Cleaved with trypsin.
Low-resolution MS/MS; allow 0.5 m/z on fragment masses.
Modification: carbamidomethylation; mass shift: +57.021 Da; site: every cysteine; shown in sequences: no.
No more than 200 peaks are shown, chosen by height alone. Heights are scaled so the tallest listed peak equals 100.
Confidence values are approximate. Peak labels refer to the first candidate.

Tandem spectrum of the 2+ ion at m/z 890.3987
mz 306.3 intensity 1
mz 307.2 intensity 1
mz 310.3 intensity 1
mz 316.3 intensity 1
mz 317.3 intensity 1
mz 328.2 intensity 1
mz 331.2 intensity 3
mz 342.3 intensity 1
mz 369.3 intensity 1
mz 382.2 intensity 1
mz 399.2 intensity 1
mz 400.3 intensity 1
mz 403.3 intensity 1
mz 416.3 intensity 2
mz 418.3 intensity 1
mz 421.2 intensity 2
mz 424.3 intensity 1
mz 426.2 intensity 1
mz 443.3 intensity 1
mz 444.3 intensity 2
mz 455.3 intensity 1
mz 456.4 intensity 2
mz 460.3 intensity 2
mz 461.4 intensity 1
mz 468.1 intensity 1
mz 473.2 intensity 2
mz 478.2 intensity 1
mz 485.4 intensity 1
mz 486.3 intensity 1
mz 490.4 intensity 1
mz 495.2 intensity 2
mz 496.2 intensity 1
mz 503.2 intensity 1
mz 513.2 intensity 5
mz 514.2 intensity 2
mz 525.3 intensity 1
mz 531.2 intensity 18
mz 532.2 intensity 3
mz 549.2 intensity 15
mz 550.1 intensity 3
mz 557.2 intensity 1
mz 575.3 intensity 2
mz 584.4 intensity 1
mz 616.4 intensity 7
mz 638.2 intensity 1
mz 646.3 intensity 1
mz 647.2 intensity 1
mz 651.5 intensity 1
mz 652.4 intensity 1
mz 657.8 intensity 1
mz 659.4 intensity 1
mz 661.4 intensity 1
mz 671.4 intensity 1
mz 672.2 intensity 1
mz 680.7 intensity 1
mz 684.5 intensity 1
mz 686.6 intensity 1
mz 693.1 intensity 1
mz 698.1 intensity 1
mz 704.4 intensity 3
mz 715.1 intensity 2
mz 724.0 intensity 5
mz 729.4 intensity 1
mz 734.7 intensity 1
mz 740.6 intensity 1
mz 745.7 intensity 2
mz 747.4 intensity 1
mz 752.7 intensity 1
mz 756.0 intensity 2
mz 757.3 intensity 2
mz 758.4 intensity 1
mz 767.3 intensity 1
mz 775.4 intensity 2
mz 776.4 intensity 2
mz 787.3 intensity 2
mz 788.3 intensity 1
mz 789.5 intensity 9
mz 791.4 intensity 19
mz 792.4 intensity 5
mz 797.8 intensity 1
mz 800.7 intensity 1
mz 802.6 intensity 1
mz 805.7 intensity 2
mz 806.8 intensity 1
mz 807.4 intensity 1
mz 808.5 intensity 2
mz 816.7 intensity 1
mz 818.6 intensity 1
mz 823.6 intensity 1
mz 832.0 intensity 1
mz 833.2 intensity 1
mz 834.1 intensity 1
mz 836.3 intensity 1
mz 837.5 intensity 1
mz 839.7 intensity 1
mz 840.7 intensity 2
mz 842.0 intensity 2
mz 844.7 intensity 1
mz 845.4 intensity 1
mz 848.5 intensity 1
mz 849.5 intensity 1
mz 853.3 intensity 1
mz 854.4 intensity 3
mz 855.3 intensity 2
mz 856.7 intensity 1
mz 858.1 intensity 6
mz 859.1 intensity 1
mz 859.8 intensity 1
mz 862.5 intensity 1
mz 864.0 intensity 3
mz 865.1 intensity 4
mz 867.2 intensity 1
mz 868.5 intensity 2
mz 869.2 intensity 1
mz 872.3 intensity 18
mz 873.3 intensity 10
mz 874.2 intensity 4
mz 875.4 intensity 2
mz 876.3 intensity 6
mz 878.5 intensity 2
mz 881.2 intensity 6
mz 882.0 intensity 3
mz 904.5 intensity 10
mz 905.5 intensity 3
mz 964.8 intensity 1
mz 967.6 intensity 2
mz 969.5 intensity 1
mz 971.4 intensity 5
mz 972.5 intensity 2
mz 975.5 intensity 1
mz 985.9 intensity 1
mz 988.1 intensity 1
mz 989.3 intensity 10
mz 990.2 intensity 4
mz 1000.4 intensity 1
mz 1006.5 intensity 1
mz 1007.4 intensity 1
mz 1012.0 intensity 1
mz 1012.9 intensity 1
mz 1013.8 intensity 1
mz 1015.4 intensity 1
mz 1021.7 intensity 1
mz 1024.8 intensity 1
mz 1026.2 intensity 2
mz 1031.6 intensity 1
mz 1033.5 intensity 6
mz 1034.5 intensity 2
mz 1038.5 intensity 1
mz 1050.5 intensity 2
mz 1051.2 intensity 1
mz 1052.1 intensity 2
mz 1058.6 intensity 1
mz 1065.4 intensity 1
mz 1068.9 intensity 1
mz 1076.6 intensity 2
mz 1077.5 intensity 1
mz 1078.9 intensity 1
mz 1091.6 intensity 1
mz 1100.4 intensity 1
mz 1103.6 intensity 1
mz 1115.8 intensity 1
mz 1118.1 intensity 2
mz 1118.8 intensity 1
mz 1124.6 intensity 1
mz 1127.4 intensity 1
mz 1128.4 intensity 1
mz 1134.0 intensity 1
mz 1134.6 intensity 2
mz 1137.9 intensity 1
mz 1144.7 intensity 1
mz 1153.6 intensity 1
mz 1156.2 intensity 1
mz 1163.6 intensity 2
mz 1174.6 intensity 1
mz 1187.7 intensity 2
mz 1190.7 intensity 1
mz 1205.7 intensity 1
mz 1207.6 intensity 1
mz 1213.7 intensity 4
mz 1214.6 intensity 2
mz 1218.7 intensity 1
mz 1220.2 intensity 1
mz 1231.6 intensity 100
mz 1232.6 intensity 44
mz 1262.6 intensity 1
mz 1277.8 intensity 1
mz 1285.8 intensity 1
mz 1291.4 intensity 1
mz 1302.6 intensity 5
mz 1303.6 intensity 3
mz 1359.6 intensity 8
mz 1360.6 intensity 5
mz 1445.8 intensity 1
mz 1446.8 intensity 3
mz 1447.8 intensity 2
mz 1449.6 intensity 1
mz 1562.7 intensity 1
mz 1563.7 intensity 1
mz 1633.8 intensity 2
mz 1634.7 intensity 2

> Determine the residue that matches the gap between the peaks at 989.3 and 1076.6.
The residue matching the gap of 87.3 is serine (S), residue mass 87.0.

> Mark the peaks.
331.2 = y3 | 460.3 = y4 | 461.4 = y4 isotope | 531.2 = b6-H2O | 549.2 = b6 | 550.1 = b6 isotope | 616.4 = y11 2+ | 704.4 = y6 | 724.0 = y14 2+ | 789.5 = y15 2+ | 791.4 = y7 | 792.4 = y7 isotope | 876.3 = b9 | 904.5 = y8 | 905.5 = y8 isotope | 971.4 = b10-H2O | 972.5 = b10-H2O isotope | 989.3 = b10 | 990.2 = b10 isotope | 1033.5 = y9 | 1034.5 = y9 isotope | 1076.6 = b11 | 1077.5 = b11 isotope | 1134.6 = y10 | 1213.7 = y11-H2O | 1214.6 = y11-H2O isotope | 1231.6 = y11 | 1232.6 = y11 isotope | 1302.6 = y12 | 1303.6 = y12 isotope | 1359.6 = y13 | 1360.6 = y13 isotope | 1446.8 = y14 | 1447.8 = y14 isotope

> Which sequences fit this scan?
1. DSMSGAPTEISEDELAK (prob. 99%)

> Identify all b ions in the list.
b6, b9, b10 and b11.

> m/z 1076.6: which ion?
Assignment for m/z 1076.6: b11, i.e. the first 11 residues (DSMSGAPTEIS), charge 1+.

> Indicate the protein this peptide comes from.
Aminoacyl-transfer RNA synthetases class-II family profile domain-containing protein (A0A8W8KD02), residues 609 to 625; it is shared, with other genes numbering 1.

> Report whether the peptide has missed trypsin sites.
There are none.